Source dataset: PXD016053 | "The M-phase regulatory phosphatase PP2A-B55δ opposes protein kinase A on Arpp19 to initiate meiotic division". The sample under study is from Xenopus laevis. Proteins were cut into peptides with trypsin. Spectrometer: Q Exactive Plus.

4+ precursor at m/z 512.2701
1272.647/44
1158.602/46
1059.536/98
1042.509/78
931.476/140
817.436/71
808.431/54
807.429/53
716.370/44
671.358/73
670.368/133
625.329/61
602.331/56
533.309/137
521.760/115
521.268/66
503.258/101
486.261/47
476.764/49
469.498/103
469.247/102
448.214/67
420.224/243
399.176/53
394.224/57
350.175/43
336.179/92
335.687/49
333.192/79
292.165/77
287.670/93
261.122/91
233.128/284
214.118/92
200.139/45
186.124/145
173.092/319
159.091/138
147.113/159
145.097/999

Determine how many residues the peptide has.
Its length is 17 residues.

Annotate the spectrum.
145.097	a2
147.113	y1
159.091	imm. W
173.092	b2
186.124	int(NV-CO)
214.118	int(NV)
233.128	int(PY-CO)
261.122	int(PY)
292.165	int(YK)
333.192	y2
335.687	y5++
399.176	int(NFH)
420.224	y3
469.247	y15++++
469.498	y15++++ isotope
503.258	int(PYKN)
521.268	y8-H2O++
521.760	y8-NH3++
533.309	y4
602.331	int(PYKNV)
625.329	y15+++
670.368	y5
716.370	int(PYKNVN)
807.429	y13++
817.436	y6
931.476	y7
1042.509	y8-NH3
1059.536	y8
1158.602	y9
1272.647	y10

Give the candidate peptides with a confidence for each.
TAPYKNVNVQNFHISWK, 99%